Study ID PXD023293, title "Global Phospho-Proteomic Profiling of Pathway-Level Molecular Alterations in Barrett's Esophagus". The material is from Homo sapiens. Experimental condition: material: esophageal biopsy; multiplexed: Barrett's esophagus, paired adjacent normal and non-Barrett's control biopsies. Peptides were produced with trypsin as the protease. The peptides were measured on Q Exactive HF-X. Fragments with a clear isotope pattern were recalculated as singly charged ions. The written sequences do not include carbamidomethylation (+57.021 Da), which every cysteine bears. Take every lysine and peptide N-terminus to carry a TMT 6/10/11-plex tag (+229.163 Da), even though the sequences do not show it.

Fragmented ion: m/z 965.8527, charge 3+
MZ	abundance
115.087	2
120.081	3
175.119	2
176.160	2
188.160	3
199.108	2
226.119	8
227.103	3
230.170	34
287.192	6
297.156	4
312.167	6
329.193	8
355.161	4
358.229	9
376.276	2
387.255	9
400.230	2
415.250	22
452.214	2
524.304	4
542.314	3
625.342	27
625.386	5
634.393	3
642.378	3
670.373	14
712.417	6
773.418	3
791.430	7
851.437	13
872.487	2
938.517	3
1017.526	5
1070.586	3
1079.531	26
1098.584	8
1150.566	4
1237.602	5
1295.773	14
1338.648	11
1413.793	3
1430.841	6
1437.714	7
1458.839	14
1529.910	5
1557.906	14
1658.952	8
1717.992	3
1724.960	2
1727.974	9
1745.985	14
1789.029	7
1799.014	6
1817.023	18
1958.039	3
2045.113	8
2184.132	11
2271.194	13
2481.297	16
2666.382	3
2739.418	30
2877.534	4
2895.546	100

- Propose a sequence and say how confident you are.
  GQPLSPEKYVTSAPMPEPQAPGR, 0.99

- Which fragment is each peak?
  y(1) 175.119
internal-PE-CO 199.108
internal-QP 226.119
internal-PE 227.103
whole tag 230.170
b(1) 287.192
internal-PQA 297.156
y(3)-NH3 312.167
y(3) 329.193
internal-EPQ 355.161
a(2) 387.255
y(4) 400.230
b(2) 415.250
internal-PEPQ 452.214
y(6) 625.342
b(4) 625.386
b(5) 712.417
y(8) 851.437
b(7) 938.517
y(10) 1079.531
y(11) 1150.566
y(12) 1237.602
b(8) 1295.773
y(13) 1338.648
a(9) 1430.841
y(14) 1437.714
b(9) 1458.839
a(10) 1529.910
b(10) 1557.906
b(11) 1658.952
a(12) 1717.992
b(12)-H2O 1727.974
b(12) 1745.985
a(13) 1789.029
b(13)-H2O 1799.014
b(13) 1817.023
y(16) 1958.039
b(15) 2045.113
y(18) 2184.132
b(17) 2271.194
y(21) 2481.297
p 2895.546

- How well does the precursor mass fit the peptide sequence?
  The error is -0.1 ppm relative to the theoretical m/z of 965.8528.

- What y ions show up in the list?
  y1, y3, y4, y6, y8, y10, y11, y12, y13, y14, y16, y18 and y21.

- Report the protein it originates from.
  Immunoglobulin heavy constant mu (IGHM, P01871), residues 369 to 391.

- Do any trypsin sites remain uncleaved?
  1, located after K8.